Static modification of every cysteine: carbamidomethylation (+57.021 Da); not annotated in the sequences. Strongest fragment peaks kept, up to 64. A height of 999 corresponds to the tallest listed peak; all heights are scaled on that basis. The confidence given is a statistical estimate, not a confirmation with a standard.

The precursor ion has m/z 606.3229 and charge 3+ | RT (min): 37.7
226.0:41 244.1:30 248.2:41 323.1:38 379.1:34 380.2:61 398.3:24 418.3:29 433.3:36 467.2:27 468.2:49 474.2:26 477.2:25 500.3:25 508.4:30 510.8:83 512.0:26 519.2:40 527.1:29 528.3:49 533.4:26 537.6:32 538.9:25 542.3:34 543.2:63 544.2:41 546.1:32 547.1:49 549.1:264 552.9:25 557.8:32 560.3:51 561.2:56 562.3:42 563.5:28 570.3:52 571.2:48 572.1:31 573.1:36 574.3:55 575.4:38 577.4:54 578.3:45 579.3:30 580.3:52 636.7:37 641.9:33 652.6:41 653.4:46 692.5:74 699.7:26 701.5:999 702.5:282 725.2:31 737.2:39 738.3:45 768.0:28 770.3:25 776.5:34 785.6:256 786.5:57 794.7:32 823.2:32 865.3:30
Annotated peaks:
  248.2 y2
  510.8 y13^3+
  549.1 y14^3+
  701.5 y12^2+
  785.6 b14^2+
Proposed sequence: GDDKPVIQVQFRGETK (prob. 99%)
Modifications: none
Molecular formula: C79H129N23O26
Calculated mass: 1815.9479 Da
Precursor mass error: -0.6 ppm
Matched intensity: 40%

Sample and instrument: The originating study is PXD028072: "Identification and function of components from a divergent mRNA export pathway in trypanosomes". organism=Trypanosoma cruzi Dm28c. The sample: strain: Dm28c; genotype: wild type. Protease: trypsin. Data acquired on LTQ Orbitrap XL ETD. The fragment scans are low resolution (about ±0.5 m/z).